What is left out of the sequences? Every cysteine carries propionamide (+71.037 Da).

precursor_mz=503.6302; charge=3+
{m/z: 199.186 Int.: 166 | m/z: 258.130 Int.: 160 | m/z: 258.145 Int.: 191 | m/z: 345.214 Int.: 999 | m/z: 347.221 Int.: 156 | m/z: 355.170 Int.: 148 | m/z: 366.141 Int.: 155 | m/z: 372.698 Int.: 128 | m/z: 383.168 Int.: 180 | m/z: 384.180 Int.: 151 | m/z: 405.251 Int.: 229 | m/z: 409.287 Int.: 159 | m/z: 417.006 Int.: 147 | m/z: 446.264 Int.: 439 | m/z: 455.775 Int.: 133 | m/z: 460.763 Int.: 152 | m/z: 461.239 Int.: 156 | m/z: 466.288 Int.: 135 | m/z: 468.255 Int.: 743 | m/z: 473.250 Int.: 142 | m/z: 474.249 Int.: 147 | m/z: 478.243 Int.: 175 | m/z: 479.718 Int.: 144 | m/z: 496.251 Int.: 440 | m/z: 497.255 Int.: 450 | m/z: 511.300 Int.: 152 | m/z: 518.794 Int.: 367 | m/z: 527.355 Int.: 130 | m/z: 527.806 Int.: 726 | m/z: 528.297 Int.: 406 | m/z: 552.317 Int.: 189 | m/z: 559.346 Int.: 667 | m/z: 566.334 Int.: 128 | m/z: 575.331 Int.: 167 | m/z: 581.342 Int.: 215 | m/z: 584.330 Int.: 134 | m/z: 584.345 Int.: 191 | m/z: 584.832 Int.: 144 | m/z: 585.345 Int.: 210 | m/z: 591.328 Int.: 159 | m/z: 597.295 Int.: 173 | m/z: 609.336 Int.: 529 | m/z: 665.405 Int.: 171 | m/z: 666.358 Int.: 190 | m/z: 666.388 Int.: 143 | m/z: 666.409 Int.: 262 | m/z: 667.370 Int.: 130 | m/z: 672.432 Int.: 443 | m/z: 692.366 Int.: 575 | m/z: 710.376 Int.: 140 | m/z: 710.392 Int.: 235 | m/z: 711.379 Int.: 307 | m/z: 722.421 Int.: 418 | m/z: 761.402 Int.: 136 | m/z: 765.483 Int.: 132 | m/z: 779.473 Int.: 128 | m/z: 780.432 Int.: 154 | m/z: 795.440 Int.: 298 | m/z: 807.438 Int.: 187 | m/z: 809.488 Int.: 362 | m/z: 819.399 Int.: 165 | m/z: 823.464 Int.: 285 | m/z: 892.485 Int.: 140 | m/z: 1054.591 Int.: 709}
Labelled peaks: 345.214 -> y3, 527.806 -> y10²⁺, 1054.591 -> y10, 559.346 -> y5, 672.432 -> y6, 446.264 -> y4, 518.794 -> y10-H2O²⁺, 809.488 -> y7, 405.251 -> y7²⁺, 581.342 -> b6-H2O, 258.145 -> IGS internal, 584.345 -> y11²⁺, 383.168 -> GSTH internal, 575.331 -> y11-H2O²⁺, 455.775 -> y8²⁺
Candidate peptides:
  EVLIGSTHILTPTK (0.99)
Modifications: none
Precursor error: +5.1 ppm
Protein: Isoform 2 of Syntaxin-binding protein 1 (STXBP1, P61764-2)
Residues: 564-577
Observed mass: 1507.869 Da
Termini: one end was not made by the enzyme

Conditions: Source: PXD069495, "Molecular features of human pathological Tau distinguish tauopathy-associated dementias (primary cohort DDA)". Organism(s): Homo sapiens. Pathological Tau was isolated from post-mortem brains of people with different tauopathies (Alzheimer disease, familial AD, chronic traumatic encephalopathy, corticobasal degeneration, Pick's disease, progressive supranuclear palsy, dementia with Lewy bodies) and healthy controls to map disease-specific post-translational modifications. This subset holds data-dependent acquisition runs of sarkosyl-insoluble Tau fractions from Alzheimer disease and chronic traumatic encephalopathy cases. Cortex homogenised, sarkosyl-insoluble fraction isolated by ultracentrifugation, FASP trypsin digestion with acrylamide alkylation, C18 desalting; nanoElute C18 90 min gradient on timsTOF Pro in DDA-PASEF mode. Sample conditions: material: cerebral cortex; clinical group: Alzheimer disease; extract: sarkosyl-insoluble fraction. Digestion enzyme: trypsin. The mass spectrometer used for acquisition was timsTOF Pro.